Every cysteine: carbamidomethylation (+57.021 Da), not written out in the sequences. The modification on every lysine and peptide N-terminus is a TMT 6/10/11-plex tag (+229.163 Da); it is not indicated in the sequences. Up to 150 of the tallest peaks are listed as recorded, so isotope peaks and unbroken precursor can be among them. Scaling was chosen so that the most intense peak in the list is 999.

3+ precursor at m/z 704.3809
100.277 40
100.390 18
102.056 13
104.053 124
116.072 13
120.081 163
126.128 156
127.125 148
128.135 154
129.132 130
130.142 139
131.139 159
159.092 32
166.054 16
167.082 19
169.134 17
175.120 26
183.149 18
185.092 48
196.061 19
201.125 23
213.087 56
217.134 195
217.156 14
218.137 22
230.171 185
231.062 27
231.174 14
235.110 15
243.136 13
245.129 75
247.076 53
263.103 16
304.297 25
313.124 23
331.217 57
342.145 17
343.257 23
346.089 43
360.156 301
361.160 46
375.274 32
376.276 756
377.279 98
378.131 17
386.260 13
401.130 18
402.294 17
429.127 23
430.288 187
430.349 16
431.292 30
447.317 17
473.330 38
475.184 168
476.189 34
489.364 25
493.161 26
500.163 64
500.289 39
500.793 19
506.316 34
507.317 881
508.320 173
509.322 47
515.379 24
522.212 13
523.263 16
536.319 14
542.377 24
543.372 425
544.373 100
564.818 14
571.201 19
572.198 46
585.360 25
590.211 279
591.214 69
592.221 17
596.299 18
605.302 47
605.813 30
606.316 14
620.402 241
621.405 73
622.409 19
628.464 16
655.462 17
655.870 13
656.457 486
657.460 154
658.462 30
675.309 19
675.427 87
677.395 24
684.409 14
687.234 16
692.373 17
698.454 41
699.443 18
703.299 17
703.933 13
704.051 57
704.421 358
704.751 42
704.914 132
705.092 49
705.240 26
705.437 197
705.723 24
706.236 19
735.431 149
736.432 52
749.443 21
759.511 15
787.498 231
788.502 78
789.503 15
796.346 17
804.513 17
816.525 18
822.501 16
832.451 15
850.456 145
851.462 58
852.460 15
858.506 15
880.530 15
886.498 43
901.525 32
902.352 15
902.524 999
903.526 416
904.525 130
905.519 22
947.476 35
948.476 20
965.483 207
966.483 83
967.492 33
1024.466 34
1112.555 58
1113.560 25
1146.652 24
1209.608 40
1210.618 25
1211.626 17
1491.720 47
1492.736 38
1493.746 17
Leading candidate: TVILMDPFDDDLMK
Probability correct: 99%
Not ruled out: none in contention
Precursor error: +5.3 ppm | Explained intensity: 80% | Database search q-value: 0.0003 | Source protein: Long-chain-fatty-acid--CoA ligase 5 (Acsl5, O88813) | Protein positions: 208-221 | Order taken from the database: none
Ion assignments: 902.52 -> b6+, 507.32 -> y2+, 376.28 -> y1+, 656.46 -> b4+, 543.37 -> b3+, 903.53 -> b6+ 13C, 360.16 -> internal DPF, 590.21 -> internal PFDDD, 620.40 -> y3+, 787.50 -> b5+, 965.48 -> y6+, 217.13 -> internal PF-CO, 430.29 -> b2+, 230.17 -> cleaved tag, 508.32 -> y2+ 13C, 475.18 -> internal DPFD, 120.08 -> immonium F, 131.14 -> reporter ion, 126.13 -> reporter ion, 657.46 -> b4+ 13C, 128.14 -> reporter ion, 735.43 -> y4+, 127.13 -> reporter ion, 850.46 -> y5+, 130.14 -> reporter ion, 904.53 -> b6+ 13C2, 129.13 -> reporter ion, 104.05 -> immonium M, 544.37 -> b3+ 13C, 377.28 -> y1+ 13C, 966.48 -> y6+ 13C, 788.50 -> b5+ 13C, 245.13 -> internal PF, 621.41 -> y3+ 13C, 591.21 -> internal PFDDD 13C, 1112.56 -> y7+, 851.46 -> y5+ 13C, 331.22 -> b1+, 213.09 -> internal DP, 247.08 -> internal MD, 736.43 -> y4+ 13C, 185.09 -> internal DP-CO, 509.32 -> y2+ 13C2, 605.30 -> y8++, 1491.72 -> b11+, 361.16 -> internal DPF 13C, 346.09 -> internal DDD, 1209.61 -> y8+, 947.48 -> y6-H2O+, 476.19 -> internal DPFD 13C, 967.49 -> y6+ 13C2, 658.46 -> b4+ 13C2, 431.29 -> b2+ 13C, 231.06 -> internal DD, 493.16 -> internal FDDD, 1210.62 -> y8+ 13C, 1113.56 -> y7+ 13C, 1146.65 -> b8+, 515.38 -> a3+, 218.14 -> internal PF-CO 13C, 948.48 -> y6-H2O+ 13C, 622.41 -> y3+ 13C2, 596.30 -> y8-H2O++, 703.30 -> internal PFDDDL, 378.13 -> internal FDD, 402.29 -> a2+, 592.22 -> internal PFDDD 13C2, 1211.63 -> y8+ 13C2, 628.46 -> a4+, 263.10 -> internal FD, 789.50 -> b5+ 13C2, 852.46 -> y5+ 13C2, 832.45 -> y5-H2O+, 235.11 -> internal FD-CO, 231.17 -> cleaved tag 13C

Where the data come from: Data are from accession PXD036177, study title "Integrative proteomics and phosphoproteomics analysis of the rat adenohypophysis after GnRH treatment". The sample was sourced from Rattus norvegicus. The sample: material: adenohypophysis; multiplexed conditions: negative control and GnRH (gonadorelin) treated. Digested with trypsin. The mass spectrometer used was Q Exactive HF, with HCD as the fragmentation method.